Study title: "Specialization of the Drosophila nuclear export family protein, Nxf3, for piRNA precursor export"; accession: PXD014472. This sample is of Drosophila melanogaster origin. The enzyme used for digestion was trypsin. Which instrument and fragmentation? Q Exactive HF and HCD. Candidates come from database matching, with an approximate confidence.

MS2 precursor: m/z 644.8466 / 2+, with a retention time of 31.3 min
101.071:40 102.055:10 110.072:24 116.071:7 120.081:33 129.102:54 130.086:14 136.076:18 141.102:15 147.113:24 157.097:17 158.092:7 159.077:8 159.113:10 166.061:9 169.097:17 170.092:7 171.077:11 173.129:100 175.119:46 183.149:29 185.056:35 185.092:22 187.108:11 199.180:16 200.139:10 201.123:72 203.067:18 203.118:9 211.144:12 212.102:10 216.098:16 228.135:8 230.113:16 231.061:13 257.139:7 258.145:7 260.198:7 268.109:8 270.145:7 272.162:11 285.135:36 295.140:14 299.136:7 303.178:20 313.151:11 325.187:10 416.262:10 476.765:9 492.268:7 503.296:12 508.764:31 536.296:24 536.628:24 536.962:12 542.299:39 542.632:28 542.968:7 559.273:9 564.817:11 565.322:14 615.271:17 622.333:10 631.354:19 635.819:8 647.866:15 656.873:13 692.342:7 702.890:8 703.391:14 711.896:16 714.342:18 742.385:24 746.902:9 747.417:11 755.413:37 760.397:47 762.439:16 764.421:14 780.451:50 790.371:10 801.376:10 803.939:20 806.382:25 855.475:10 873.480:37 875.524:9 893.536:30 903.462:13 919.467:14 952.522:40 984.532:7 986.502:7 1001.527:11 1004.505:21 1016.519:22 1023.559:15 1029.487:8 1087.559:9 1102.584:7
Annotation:
y1: 175.119
y2: 303.178
y3: 416.262
y4: 503.296
y5: 631.354
y6: 760.397
y7: 873.480
y8: 1001.527
y9: 1102.584
b2: 187.108
y1-NH3: 158.092
y6-H2O: 742.385
y7-H2O: 855.475
y8-H2O 2+: 492.268
b2-H2O: 169.097
b3-H2O: 270.145
a2: 159.113
imm Q: 101.071
imm E: 102.055
Best match: VSTQLEQSLQR, very strong, 99%
Elemental formula: C53H93N17O20
Bonds covered: 9 of 10
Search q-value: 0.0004
Taxon: Drosophila melanogaster
Residues the ladder does not order: V1-S2